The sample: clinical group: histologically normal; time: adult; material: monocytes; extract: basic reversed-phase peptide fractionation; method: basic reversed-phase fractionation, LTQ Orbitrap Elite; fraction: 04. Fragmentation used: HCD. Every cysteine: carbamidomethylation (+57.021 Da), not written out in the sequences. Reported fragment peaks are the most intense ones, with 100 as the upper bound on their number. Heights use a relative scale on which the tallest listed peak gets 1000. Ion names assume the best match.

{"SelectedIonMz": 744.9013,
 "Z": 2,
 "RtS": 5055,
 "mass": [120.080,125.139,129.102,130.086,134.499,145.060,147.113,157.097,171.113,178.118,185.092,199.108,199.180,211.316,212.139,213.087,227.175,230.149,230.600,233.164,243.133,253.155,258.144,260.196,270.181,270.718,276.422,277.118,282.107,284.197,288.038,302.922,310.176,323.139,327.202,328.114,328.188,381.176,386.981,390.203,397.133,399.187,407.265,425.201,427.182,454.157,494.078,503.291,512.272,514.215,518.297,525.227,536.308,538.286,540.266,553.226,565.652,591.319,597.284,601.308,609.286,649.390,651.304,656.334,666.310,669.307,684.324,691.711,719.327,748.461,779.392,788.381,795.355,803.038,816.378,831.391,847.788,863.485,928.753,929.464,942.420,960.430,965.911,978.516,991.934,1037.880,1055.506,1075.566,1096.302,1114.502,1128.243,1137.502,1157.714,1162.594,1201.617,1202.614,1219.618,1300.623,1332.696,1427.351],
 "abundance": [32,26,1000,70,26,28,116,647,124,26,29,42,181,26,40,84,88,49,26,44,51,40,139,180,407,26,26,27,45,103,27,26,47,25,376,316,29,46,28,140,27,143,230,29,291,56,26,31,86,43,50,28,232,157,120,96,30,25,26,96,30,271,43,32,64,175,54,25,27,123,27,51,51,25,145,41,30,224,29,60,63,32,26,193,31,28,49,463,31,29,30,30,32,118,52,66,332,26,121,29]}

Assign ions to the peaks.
[(147.11, "y1"), (260.20, "y2"), (407.27, "y3"), (536.31, "y4"), (649.39, "y5"), (748.46, "y6"), (863.49, "y7"), (978.52, "y8"), (1075.57, "y9"), (538.29, "y9^2"), (1162.59, "y10"), (1219.62, "y11"), (1332.70, "y12"), (157.10, "b1"), (270.18, "b2"), (327.20, "b3"), (130.09, "y1-17"), (518.30, "y4-18"), (1201.62, "y11-18"), (601.31, "y11-18^2"), (129.10, "a1"), (145.06, "GS internal"), (171.11, "LG internal"), (185.09, "SP internal"), (213.09, "PD internal"), (243.13, "LE internal"), (258.14, "LGS internal"), (277.12, "EF internal"), (328.11, "PDD internal"), (328.19, "DVL internal"), (390.20, "LEF internal"), (427.18, "PDDV internal"), (540.27, "PDDVL internal"), (669.31, "PDDVLE internal"), (120.08, "F immonium"), (1202.61, "y11-18 iso1")]

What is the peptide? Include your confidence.
(carb)-ILGSPDDVLEFLK, 0.99

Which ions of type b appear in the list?
b1, b2 and b3.

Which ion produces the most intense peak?
m/z 129.102 corresponds to a1, i.e. the first residue (I), charge 1+, minus CO.